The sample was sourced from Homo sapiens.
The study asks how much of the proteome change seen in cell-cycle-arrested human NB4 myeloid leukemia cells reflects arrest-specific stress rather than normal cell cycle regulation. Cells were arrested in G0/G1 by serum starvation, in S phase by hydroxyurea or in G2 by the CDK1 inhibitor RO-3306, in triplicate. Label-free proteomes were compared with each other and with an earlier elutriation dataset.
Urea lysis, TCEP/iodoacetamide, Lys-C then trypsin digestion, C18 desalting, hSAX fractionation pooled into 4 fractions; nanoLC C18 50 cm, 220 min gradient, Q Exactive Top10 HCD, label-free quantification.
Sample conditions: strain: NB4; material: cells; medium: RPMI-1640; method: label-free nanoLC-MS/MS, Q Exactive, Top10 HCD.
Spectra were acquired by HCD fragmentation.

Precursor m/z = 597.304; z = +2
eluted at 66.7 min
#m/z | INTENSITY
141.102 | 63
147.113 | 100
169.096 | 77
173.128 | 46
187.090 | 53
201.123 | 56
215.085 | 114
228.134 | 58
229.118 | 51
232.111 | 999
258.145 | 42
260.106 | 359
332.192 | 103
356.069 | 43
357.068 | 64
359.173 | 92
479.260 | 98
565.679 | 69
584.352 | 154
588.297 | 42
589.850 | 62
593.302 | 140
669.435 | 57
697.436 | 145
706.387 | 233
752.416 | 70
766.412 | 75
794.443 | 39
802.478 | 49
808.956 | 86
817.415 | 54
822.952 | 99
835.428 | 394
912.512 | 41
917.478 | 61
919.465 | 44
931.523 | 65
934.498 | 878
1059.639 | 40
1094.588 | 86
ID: C(cam)VVELNFGQK [very strong]
Theoretical neutral mass: 1192.5910 Da
Explained intensity: 70%
Organism: Homo sapiens
Measured neutral mass: 1192.593 Da
Residues the ladder does not order: C1-V2, G8-Q9
Peak assignments: a2 at 232.111 | y8 at 934.498 | y7 at 835.428 | b2 at 260.106 | y6 at 706.387 | y5 at 593.302 | y3 at 332.192 | y1 at 147.113 | y4 at 479.260 | b3 at 359.173 | y8-17 at 917.478 | LN internal at 228.134 | VE-28 internal at 201.123 | y7-18 at 817.415 | VE internal at 229.118 | p-18^2 at 588.297 | y2-17 at 258.145